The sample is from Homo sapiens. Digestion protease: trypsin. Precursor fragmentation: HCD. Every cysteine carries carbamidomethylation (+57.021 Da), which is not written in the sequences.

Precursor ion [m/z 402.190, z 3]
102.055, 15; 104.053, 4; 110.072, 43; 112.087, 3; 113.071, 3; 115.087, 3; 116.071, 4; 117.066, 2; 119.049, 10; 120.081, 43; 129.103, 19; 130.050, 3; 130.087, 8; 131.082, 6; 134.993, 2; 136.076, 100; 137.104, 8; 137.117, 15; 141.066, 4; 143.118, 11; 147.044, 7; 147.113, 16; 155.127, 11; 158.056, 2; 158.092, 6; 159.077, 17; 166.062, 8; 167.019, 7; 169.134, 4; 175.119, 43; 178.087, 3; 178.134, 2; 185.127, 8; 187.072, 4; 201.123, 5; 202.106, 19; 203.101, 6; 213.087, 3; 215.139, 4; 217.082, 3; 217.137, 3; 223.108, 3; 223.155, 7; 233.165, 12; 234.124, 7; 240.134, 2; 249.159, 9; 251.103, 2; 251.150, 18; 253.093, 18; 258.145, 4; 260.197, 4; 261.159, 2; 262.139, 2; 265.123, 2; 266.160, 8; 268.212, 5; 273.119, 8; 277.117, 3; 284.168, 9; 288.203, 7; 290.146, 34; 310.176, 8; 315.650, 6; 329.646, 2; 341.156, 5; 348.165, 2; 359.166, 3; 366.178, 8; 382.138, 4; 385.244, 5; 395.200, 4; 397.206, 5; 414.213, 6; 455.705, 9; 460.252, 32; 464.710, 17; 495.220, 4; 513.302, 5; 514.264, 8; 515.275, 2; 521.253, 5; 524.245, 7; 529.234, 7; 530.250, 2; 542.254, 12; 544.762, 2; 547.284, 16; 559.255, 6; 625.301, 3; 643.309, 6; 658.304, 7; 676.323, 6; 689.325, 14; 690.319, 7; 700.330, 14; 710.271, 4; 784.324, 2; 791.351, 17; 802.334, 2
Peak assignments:
175.119 y1
290.146 y2
460.252 y4
547.284 y5
676.323 y6
791.351 y7
464.710 y8++
521.253 y9++
414.213 b3
529.234 b4
265.123 b4++
329.646 b5++
802.334 b7
158.092 y1-NH3
273.119 y2-NH3
530.250 y5-NH3
455.705 y8-H2O++
784.324 b7-H2O
249.159 a2
217.082 int ES
223.155 int LH-CO
240.134 int SGL-H2O
251.150 int LH
253.093 int HD
258.145 int SGL
366.178 int LHD
382.138 int HDE
495.220 int LHDE
102.055 imm. E
110.072 imm. H
112.087 imm. R-NH3
136.076 imm. Y
Top hit: YLHDESGLN[Deamidated]R [0.99]
Formula: C51H77N15O19 | Monoisotopic mass: 1203.5520 Da | Backbone bonds with an ion: 9 of 9 | Neutral mass: 1203.548 Da | Residues whose order the peaks leave open: none